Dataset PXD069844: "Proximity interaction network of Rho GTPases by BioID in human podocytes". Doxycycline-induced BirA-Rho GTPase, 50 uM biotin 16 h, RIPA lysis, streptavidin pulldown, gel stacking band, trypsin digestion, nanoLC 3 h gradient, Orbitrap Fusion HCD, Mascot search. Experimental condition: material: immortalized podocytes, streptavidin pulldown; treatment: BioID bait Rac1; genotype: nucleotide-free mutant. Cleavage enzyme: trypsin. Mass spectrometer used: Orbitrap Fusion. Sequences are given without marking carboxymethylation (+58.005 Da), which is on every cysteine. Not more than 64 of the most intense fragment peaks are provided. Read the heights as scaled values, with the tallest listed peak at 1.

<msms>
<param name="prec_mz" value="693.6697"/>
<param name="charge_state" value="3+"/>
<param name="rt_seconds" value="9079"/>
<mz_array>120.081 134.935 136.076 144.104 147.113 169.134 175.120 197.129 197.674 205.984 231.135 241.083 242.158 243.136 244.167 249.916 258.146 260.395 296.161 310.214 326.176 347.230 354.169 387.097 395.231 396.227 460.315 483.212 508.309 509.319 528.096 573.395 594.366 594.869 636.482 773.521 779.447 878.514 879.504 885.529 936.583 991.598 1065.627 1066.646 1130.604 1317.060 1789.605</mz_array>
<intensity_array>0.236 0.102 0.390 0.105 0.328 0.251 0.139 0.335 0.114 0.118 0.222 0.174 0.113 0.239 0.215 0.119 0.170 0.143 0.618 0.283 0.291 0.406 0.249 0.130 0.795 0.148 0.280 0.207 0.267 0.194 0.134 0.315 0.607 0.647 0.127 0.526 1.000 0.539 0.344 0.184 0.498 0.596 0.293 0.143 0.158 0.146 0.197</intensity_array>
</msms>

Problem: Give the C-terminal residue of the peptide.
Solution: Lysine [K].

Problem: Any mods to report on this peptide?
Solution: Yes, it carries cyclisation to pyroglutamate on the N-terminus.

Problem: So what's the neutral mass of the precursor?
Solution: Neutral mass: 2077.987 Da; formula: (m/z − 1.00728) × 3.

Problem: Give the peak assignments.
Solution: 147.113 = y1 +K; 347.230 = y3 +SI; 460.315 = y4 +L; 573.395 = y5 +L; 773.521 = y7 +SL; 936.583 = y8 +Y; 1065.627 = y9 +E; 241.083 = b2 +(pyro)-QE; 354.169 = b3 +I; 483.212 = b4 +E; 326.176 = a3; 136.076 = immonium Y

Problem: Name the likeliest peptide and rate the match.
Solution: {"(pyro)-QEIECQNQEYSLLLSIK": "99%"}

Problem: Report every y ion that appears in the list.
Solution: y1, y3, y4, y5, y7, y8 and y9.

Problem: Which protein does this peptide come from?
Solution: Keratin, type I cytoskeletal 9 (KRT9, P35527), residues 428 to 444.

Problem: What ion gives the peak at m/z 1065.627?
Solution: Ion: y9. m/z: 1065.627. Corresponds to the last 9 residues (EYSLLLSIK), charge 1+.

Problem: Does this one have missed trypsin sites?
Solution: No missed cleavages.